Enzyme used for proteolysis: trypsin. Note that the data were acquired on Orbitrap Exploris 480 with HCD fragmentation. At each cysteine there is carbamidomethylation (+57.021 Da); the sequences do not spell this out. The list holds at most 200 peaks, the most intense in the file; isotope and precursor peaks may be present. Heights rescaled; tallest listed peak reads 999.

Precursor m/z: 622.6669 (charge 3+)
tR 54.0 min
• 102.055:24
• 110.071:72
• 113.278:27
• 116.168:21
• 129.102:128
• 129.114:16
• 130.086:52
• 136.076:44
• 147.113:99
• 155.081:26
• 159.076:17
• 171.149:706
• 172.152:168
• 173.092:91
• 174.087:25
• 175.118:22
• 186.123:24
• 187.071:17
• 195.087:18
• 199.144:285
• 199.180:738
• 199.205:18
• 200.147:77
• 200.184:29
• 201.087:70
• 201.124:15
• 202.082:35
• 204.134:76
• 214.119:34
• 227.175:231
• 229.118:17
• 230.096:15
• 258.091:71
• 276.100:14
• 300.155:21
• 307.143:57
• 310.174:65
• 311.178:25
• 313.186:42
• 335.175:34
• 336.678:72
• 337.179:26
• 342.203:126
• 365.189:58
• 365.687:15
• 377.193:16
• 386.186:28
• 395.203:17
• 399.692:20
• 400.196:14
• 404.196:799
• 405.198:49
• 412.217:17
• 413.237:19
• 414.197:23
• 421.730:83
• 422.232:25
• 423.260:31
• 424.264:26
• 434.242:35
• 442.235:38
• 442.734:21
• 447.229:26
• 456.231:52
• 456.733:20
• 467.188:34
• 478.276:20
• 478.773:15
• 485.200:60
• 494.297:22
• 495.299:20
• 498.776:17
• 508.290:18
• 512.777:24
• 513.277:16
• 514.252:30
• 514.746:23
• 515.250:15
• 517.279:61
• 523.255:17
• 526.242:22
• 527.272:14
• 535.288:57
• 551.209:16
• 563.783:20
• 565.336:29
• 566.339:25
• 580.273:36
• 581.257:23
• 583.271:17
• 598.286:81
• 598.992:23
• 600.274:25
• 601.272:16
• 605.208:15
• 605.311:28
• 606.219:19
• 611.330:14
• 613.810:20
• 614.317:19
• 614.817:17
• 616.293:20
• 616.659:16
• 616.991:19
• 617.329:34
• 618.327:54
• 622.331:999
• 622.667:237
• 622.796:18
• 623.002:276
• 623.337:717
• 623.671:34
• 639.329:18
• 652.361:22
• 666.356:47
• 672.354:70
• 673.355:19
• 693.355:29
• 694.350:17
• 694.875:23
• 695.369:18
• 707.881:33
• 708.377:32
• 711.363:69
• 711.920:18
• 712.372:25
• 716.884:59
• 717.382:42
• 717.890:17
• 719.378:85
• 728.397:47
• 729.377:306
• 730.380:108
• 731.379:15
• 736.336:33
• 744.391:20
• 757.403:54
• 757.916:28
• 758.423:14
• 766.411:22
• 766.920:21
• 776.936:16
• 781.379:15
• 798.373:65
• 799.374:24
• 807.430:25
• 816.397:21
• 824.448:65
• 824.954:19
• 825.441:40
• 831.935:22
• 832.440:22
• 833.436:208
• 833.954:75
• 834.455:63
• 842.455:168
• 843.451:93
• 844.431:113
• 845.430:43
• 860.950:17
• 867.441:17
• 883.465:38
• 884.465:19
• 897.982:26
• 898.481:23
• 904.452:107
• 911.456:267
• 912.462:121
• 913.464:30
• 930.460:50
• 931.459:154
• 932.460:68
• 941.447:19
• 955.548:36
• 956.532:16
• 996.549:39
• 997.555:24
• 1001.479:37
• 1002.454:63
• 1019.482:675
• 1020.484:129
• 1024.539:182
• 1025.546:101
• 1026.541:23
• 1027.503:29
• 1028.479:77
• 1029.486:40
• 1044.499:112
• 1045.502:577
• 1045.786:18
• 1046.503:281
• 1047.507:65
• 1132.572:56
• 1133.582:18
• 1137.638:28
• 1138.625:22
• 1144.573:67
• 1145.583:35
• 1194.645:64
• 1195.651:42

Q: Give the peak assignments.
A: [(102.055, "immonium E"), (110.071, "immonium H"), (129.102, "y1-H2O"), (129.114, "immonium R"), (130.086, "y1-NH3"), (147.113, "y1"), (173.092, "a2"), (186.123, "y2-H2O"), (201.087, "b2"), (204.134, "y2"), (335.175, "y3"), (336.678, "y6(2+)"), (337.179, "y6(2+)+i"), (365.189, "y7(2+)"), (365.687, "y7(2+)+i"), (395.203, "internal-GHTV"), (399.692, "b7(2+)"), (400.196, "internal-NER"), (421.730, "y8(2+)"), (422.232, "y8(2+)+i"), (434.242, "y4"), (447.229, "b8-H2O(2+)"), (456.231, "b8(2+)"), (456.733, "b8(2+)+i"), (478.276, "y9(2+)"), (478.773, "y9(2+)+i"), (512.777, "b9(2+)"), (513.277, "b9(2+)+i"), (517.279, "y5-H2O"), (535.288, "y5"), (598.992, "y16(3+)"), (600.274, "b5"), (601.272, "b5+i"), (616.659, "parent-H2O(3+)"), (616.991, "parent-H2O(3+)+i"), (617.329, "parent-H2O(3+)+2i"), (622.667, "parent(3+)"), (623.002, "parent(3+)+i"), (666.356, "b12(2+)"), (672.354, "y6"), (673.355, "y6+i"), (707.881, "b13-H2O(2+)"), (708.377, "b13-H2O(2+)+i"), (711.363, "y7-H2O"), (711.920, "y13(2+)"), (712.372, "y7-H2O+i"), (716.884, "b13(2+)"), (717.382, "b13(2+)+i"), (717.890, "b13(2+)+2i"), (729.377, "y7"), (730.380, "y7+i"), (731.379, "y7+2i"), (757.403, "b14-H2O(2+)"), (766.411, "b14(2+)"), (798.373, "b7"), (799.374, "b7+i"), (824.448, "y8-H2O"), (831.935, "b15(2+)"), (832.440, "b15(2+)+i"), (842.455, "y8"), (883.465, "a8"), (884.465, "a8+i"), (897.982, "y16(2+)"), (898.481, "y16(2+)+i"), (911.456, "b8"), (912.462, "b8+i"), (913.464, "b8+2i"), (955.548, "y9"), (996.549, "a9"), (997.555, "a9+i"), (1024.539, "b9"), (1025.546, "b9+i"), (1026.541, "b9+2i"), (1137.638, "b10"), (1194.645, "b11"), (1195.651, "b11+i")]

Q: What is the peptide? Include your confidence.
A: AENERPTLIIGHTVMGK (99%)
Probable second peptide in the scan: LIDANTTIPCK (2+), giving b2 227.175, y2 307.143, b3 342.203, y3 404.196, b4 413.237, y5 618.327, y6 719.378, y8 904.452, y9 1019.482, y10 1132.572